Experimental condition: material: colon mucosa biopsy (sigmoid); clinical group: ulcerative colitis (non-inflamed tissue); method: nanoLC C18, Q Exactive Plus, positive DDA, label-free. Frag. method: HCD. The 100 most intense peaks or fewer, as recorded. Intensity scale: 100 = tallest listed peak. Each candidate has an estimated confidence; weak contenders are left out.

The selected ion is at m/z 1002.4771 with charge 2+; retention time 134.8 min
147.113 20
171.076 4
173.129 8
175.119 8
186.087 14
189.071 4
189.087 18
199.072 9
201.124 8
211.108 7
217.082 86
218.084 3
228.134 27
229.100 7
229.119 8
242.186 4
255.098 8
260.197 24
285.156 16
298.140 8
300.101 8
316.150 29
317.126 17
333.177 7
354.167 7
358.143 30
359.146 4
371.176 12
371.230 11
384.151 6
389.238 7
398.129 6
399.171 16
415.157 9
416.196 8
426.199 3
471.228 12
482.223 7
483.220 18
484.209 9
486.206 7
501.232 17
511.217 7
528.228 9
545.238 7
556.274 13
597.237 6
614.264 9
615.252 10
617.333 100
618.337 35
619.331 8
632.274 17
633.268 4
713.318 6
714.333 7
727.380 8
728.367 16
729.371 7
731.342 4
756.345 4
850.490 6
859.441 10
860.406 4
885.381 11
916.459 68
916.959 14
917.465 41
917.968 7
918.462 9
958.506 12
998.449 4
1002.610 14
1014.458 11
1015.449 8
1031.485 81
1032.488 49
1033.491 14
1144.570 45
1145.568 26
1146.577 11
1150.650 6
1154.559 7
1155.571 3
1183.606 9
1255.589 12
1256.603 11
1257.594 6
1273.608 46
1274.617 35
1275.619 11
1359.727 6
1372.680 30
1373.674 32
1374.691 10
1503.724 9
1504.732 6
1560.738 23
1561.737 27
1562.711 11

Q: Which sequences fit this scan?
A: SEVQGMVELN[Deamidated]GNQPMEIK (prob. 0.99)

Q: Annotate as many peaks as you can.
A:
- y(1), 147.113
- int QG, 186.087
- int GM, 189.071
- a(2), 189.087
- b(2)-H2O, 199.072
- int EV-CO, 201.124
- int EV-H2O, 211.108
- b(2), 217.082
- b(2) iso1, 218.084
- int VQ, 228.134
- int PM, 229.100
- int EV, 229.119
- y(2)-H2O, 242.186
- y(2), 260.197
- int VQG, 285.156
- b(3)-H2O, 298.140
- b(3), 316.150
- int QGM, 317.126
- int PME, 358.143
- int PME iso1, 359.146
- y(3)-H2O, 371.230
- y(3), 389.238
- int N[Deamidated]GNQ, 415.157
- int VQGM, 416.196
- b(4)-H2O, 426.199
- int PMEI, 471.228
- b(5)-H2O, 483.220
- b(5)-NH3, 484.209
- int QPME, 486.206
- b(5), 501.232
- b(6)-H2O, 614.264
- b(6)-NH3, 615.252
- y(5), 617.333
- y(5) iso1, 618.337
- b(6), 632.274
- y(6)-H2O, 727.380
- y(6)-NH3, 728.367
- y(6)-NH3 iso1, 729.371
- b(7), 731.342
- y(7), 859.441
- y(8), 916.459
- y(8) iso1, 917.465
- y(8) iso2, 918.462
- y(9)-NH3, 1014.458
- y(9), 1031.485
- y(9) iso1, 1032.488
- y(9) iso2, 1033.491
- y(10), 1144.570
- y(10) iso1, 1145.568
- y(10) iso2, 1146.577
- y(11)-H2O, 1255.589
- y(11), 1273.608
- y(11) iso1, 1274.617
- y(11) iso2, 1275.619
- y(12), 1372.680
- y(12) iso1, 1373.674
- y(13), 1503.724
- y(13) iso1, 1504.732
- y(14), 1560.738
- y(14) iso1, 1561.737

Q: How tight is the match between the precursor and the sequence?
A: Error in ppm: +2.8 (calculated m/z 1002.4743).

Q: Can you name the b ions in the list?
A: b2, b3, b5, b6 and b7.